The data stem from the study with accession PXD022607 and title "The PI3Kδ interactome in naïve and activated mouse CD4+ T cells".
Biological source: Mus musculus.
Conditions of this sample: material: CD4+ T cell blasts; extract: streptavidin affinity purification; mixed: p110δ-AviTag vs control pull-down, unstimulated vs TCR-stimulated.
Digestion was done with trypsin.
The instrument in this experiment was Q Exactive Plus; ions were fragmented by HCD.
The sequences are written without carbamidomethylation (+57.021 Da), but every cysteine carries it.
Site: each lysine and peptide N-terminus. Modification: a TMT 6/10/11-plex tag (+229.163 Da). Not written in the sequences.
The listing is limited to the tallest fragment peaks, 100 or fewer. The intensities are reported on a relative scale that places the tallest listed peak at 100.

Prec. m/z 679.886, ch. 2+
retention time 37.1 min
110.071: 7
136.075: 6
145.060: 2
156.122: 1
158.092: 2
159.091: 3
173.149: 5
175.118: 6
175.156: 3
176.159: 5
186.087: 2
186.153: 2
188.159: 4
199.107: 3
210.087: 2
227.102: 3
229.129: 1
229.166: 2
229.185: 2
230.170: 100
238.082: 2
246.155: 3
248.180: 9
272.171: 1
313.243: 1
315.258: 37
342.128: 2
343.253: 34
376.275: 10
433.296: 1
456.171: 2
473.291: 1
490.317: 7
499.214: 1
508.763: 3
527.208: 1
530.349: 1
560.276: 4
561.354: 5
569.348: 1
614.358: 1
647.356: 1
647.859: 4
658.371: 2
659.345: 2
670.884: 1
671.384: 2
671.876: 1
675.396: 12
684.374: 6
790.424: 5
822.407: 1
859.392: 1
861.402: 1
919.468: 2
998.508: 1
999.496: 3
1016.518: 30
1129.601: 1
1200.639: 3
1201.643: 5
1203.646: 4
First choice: IPEDNANK
Probability correct: 99%
Formula: C53[13C]8H101N13[15N]2O19 | Calculated mass: 1357.7607 Da | Matched intensity: 73% | Bonds covered: 7 of 7 | Organism: Mus musculus | Order taken from the database: none
Fragment ions:
  158.092 NA-CO internal
  186.087 NA internal
  199.107 PE-CO internal
  227.102 PE internal
  230.170 whole tag
  315.258 a1
  342.128 PED internal
  343.253 b1
  376.275 y1
  456.171 PEDN internal
  473.291 y2-NH3
  490.317 y2
  508.763 y7^2
  527.208 PEDNA internal
  561.354 y3
  569.348 b3
  658.371 y4-NH3
  670.884 p-H2O^2
  675.396 y4
  684.374 b4
  790.424 y5
  919.468 y6
  998.508 y7-H2O
  999.496 y7-NH3
  1016.518 y7